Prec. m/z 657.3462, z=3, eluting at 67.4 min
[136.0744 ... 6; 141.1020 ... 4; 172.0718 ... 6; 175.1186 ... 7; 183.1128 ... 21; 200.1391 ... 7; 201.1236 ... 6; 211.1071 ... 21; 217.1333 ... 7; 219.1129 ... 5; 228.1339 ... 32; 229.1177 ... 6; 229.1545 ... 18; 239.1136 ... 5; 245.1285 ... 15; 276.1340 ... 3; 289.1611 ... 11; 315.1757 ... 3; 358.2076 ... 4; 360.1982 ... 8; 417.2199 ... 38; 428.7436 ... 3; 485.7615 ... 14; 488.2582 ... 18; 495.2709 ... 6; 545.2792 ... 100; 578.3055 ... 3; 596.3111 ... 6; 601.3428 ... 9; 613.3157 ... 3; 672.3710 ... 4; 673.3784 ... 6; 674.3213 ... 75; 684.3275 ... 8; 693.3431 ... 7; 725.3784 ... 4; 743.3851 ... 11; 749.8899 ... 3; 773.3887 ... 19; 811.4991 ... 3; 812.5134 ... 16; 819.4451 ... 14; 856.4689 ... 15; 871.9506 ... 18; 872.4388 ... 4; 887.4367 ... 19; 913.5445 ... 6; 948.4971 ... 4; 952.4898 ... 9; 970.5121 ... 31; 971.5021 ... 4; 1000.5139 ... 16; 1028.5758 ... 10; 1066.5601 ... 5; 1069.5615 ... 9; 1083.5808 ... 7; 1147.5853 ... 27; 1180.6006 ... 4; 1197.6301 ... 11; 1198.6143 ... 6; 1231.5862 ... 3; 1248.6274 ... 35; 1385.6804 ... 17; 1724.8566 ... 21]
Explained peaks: 175.1186 y1, 200.1391 a2, 201.1236 internal-VE-CO, 211.1071 b2-NH3, 217.1333 internal-PF-CO, 228.1339 b2, 229.1177 internal-VE, 239.1136 internal-HT, 245.1285 internal-PF, 289.1611 y3, 360.1982 y4, 417.2199 y5, 485.7615 b8^2, 488.2582 y6, 495.2709 internal-PFIH, 545.2792 y7, 674.3213 y8, 693.3431 y14^2, 743.3851 internal-PFIHTF, 749.8899 y15^2, 773.3887 y9, 871.9506 y17^2, 887.4367 y10, 970.5121 b8, 1000.5139 y11, 1066.5601 b9-NH3, 1147.5853 y12, 1197.6301 b10, 1248.6274 y13, 1385.6804 y14
Peptide: LNPFIHTFLNVEGAGAGGR (prob. 0.99)
Modifications: none
Theoretical neutral mass: 1969.0170 Da
Matched intensity: 70%
Backbone bonds with an ion: 15 of 18
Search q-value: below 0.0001
Order taken from the database: L1-N2, P3-F4

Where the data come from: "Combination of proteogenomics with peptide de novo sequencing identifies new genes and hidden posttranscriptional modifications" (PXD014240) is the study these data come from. The specimen is from Sordaria macrospora. Conditions of this sample: strain: R19027 (wild type); genotype: wild type; genome: PRJNA391581; material: mycelium; time: 7 days; medium: BMM liquid medium; method: trypsin digestion, pH 8. Digestion enzyme: trypsin.